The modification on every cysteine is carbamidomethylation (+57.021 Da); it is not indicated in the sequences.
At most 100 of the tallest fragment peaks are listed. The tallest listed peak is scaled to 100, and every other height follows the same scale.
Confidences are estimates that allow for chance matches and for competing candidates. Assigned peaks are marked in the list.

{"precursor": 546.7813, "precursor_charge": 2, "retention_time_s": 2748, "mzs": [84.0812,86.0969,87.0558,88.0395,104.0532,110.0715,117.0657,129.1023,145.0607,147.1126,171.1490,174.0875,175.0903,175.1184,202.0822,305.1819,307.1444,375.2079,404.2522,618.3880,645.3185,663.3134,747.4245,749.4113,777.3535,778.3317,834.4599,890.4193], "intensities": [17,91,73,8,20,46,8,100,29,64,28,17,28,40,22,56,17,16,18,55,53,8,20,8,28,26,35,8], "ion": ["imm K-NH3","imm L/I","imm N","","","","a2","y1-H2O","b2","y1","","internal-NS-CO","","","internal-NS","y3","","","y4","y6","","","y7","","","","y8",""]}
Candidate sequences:
* SGNSETLVSAK (0.99)
Modified residues: none
Monoisotopic mass: 1091.5459 Da
Mass error: +2.0 ppm
Matched intensity: 64%
Source protein: Transcriptional regulator, LysR family (PP_4460, Q88EK2)
Position in protein: 159-169
Observed mass: 1091.548 Da

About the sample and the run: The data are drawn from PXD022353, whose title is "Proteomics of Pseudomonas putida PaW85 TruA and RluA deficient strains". This sample is of Pseudomonas putida KT2440 origin. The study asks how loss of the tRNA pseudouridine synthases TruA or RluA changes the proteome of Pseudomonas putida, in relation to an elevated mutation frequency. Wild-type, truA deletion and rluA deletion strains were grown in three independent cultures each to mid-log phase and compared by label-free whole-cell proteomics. The sample: strain: PaW85 (KT2440 isogenic); material: whole cells; genotype: rluA deletion; medium: M9 glucose + casamino acids; time: mid-log phase. The protease used was trypsin. Instrument of acquisition: LTQ Orbitrap XL.